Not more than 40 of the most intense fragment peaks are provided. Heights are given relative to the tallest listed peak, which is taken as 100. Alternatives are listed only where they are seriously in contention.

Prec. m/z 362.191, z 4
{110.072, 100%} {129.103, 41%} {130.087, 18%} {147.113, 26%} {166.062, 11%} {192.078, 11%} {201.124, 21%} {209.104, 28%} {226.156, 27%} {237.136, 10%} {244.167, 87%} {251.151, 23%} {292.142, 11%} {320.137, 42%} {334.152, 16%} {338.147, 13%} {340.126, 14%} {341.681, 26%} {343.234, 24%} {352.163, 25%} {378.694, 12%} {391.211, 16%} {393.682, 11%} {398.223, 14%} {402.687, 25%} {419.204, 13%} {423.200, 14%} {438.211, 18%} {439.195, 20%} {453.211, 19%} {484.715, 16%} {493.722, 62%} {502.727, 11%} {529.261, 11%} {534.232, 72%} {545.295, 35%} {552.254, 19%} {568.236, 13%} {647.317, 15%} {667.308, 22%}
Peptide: VEAHVDIHSDVPK (confident)
Modifications: none | Chemical formula: C63H100N18O21 | Theoretical neutral mass: 1444.7310 Da | Matched intensity: 57% | Protein's organism: Homo sapiens | Precursor neutral mass: 1444.735 Da | Order not fixed by the main ion series: V1-D6, S9-D10
Ions assigned:
{110.072, 100%} [imm H] {129.103, 41%} [y1-H2O] {130.087, 18%} [y1-NH3] {147.113, 26%} [y1] {166.062, 11%} [unassigned] {192.078, 11%} [unassigned] {201.124, 21%} [a2] {209.104, 28%} [unassigned] {226.156, 27%} [y2-H2O] {237.136, 10%} [unassigned] {244.167, 87%} [y2] {251.151, 23%} [unassigned] {292.142, 11%} [unassigned] {320.137, 42%} [int(EAH-H2O)] {334.152, 16%} [unassigned] {338.147, 13%} [int(EAH)] {340.126, 14%} [int(HSD)] {341.681, 26%} [y6²⁺] {343.234, 24%} [y3] {352.163, 25%} [int(HVD)] {378.694, 12%} [unassigned] {391.211, 16%} [unassigned] {393.682, 11%} [unassigned] {398.223, 14%} [y7²⁺] {402.687, 25%} [unassigned] {419.204, 13%} [b4-H2O] {423.200, 14%} [int(AHVD)] {438.211, 18%} [unassigned] {439.195, 20%} [int(HSDV)] {453.211, 19%} [int(DIHS)] {484.715, 16%} [unassigned] {493.722, 62%} [unassigned] {502.727, 11%} [unassigned] {529.261, 11%} [unassigned] {534.232, 72%} [unassigned] {545.295, 35%} [y5] {552.254, 19%} [unassigned] {568.236, 13%} [unassigned] {647.317, 15%} [unassigned] {667.308, 22%} [unassigned]

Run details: Biological source: Homo sapiens. Fragmentation method: HCD.